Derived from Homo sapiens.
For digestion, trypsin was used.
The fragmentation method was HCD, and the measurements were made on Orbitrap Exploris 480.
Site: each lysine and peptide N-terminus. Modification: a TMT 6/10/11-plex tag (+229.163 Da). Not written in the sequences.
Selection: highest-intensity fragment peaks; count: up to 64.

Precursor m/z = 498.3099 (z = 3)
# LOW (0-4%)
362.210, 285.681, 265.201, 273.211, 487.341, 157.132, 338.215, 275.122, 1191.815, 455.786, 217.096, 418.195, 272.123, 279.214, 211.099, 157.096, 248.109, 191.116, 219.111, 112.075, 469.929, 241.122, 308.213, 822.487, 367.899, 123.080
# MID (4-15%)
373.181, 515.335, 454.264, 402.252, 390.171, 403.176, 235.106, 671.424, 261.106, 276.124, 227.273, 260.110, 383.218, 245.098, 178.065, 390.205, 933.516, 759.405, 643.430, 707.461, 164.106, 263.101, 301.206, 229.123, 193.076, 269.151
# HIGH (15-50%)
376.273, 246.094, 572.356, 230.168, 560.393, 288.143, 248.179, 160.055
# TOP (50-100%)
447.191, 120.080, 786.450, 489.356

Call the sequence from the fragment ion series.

At charge 3+, a precursor m/z of 498.3099 gives a neutral mass of 1491.908 Da.

The y ions, taken from the C-terminus, build up from water plus a proton (19.018):
y1 376.273: +357.255 = K(+229.16)
y2 489.356: +113.083 = L/I
y3 560.393: +71.037 = A
y4 707.461: +147.068 = F
y5 822.487: +115.026 = D
What remains between the final y ion and the whole peptide (MH+)? 670.43 = an unread stretch

b ions: N-terminus first, starting mass one proton (1.007):
b1 301.206: +300.199 = A with the terminal +229.16
b2 402.252: +101.046 = T
b3 515.335: +113.083 = L/I
b4 572.356: +57.021 = G
b5 671.424: +99.068 = V
b6 786.450: +115.026 = D
b7 933.516: +147.066 = F
Between the last b ion and the whole peptide (MH+ - H2O): 541.39 = an unread stretch

Result: ATIGVDFALK, 1491.907 Da (calculated). These steps cannot tell L from I.

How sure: confident
Fragment matches:
120.080 F immonium
157.096 int(GV)
191.116 int(FA-CO)
219.111 int(FA)
230.168 intact tag
235.106 int(DF-CO)
263.101 int(DF)
272.123 int(GVD)
273.211 a1
301.206 b1
376.273 y1
402.252 b2
487.341 a3
489.356 y2
515.335 b3
560.393 y3
572.356 b4
643.430 a5
671.424 b5
707.461 y4
786.450 b6
822.487 y5
933.516 b7